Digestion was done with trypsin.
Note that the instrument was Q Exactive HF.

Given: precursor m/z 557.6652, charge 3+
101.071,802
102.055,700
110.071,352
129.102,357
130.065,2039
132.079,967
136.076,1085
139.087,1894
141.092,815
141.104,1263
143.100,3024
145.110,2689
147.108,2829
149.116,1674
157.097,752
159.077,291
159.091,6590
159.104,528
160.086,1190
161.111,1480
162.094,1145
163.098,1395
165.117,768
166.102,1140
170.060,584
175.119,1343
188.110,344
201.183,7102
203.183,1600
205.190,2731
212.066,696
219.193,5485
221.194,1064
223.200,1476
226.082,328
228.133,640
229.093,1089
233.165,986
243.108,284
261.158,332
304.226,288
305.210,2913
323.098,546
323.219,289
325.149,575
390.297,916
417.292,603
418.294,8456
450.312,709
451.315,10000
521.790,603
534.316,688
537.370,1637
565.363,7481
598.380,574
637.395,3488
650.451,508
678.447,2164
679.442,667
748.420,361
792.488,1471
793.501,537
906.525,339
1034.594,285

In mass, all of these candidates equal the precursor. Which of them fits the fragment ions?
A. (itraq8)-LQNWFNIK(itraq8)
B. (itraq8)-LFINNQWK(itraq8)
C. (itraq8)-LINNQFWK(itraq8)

It's B: (itraq8)-LFINNQWK(itraq8). Matching b and y ions: 3 for A, 8 for B and 4 for C.

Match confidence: 99%
Fragment annotation:
immonium Q 101.071
immonium W 159.091
int. IN 228.133
int. NN 229.093
int. FI-CO 233.165
int. NQ 243.108
int. FI 261.158
intact tag 305.210
a(1) 390.297
b(1) 418.294
y(1) 451.315
a(2) 537.370
b(2) 565.363
y(2) 637.395
a(3) 650.451
b(3) 678.447
y(3)-NH3 748.420
b(4) 792.488
b(5) 906.525
b(6) 1034.594